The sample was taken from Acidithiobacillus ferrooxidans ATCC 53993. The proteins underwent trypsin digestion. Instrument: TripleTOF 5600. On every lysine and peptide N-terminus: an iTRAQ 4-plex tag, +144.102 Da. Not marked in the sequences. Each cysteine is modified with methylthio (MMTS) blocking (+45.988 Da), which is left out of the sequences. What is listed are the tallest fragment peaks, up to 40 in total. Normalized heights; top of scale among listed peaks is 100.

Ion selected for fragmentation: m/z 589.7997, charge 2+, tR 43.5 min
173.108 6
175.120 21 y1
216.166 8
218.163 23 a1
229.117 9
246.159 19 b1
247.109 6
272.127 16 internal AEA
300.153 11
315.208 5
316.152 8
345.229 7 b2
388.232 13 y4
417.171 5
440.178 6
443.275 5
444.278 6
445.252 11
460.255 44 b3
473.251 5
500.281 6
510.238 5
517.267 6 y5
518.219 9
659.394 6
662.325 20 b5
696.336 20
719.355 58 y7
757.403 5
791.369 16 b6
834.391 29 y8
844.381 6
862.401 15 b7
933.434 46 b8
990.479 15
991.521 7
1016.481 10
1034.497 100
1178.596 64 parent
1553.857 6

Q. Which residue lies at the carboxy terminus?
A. Residue: arginine (R).

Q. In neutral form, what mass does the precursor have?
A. 1177.585 Da, where the mass equals 2 times (m/z − 1.00728).

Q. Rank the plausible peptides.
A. {"TVDMAEAAAR": "high"}

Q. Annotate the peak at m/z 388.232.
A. It is y4 at m/z 388.232: the last 4 residues (AAAR), charge 1+.

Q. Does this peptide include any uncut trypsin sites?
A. No.